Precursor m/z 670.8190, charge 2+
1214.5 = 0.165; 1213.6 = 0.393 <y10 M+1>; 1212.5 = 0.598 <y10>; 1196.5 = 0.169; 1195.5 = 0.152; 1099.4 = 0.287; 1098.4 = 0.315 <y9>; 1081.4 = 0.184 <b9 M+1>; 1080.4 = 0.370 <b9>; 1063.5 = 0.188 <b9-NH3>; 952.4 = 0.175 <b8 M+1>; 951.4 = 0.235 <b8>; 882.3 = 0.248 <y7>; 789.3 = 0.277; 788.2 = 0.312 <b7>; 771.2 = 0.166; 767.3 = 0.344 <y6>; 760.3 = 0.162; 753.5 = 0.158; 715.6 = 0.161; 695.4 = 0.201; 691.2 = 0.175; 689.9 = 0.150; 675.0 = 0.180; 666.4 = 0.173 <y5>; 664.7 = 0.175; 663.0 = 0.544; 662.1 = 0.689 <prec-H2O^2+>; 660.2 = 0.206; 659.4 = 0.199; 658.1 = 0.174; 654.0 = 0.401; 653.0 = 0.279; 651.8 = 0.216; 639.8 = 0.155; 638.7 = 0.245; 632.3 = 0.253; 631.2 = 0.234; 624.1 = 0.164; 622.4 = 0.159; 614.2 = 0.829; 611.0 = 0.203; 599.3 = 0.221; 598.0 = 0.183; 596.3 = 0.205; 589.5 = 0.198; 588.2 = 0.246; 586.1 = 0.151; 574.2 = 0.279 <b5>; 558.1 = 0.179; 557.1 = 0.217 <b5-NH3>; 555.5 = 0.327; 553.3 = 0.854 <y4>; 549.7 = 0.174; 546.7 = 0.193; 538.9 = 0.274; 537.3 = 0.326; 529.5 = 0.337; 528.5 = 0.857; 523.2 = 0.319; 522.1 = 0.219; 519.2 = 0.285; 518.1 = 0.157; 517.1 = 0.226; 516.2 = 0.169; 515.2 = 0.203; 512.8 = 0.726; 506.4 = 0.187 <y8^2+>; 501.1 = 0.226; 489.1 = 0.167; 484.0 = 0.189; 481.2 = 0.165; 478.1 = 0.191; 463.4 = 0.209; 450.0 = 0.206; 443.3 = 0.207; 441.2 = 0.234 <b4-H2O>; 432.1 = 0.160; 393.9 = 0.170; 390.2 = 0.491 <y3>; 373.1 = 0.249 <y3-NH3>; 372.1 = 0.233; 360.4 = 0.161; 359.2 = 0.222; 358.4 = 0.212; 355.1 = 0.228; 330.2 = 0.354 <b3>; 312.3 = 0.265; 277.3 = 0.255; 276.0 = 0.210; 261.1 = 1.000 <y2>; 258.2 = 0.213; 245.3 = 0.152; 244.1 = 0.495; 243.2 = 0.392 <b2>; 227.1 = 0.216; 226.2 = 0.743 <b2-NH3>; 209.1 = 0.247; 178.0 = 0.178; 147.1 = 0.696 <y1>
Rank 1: KNSEDTLYENK (very high, 99%)
Modified residues: none | Share of listed intensity explained: 35% | Bonds covered: 10 of 10 | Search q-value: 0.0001 | Protein's organism: Homo sapiens

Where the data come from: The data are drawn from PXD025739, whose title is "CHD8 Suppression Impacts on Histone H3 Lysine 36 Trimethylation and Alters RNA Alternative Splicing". Source species: Homo sapiens. Conditions of this sample: strain: iPSC-derived neural progenitor line GM8330-8; material: nuclear fraction; treatment: CHD8 immunoprecipitation (antibody NB100-60417, N-terminal); extract: co-immunoprecipitate, in-gel trypsin digest. Enzymatic digestion was performed using trypsin. Run on Orbitrap Fusion, fragmented with HCD. Low-resolution MS/MS; allow 0.5 m/z on fragment masses.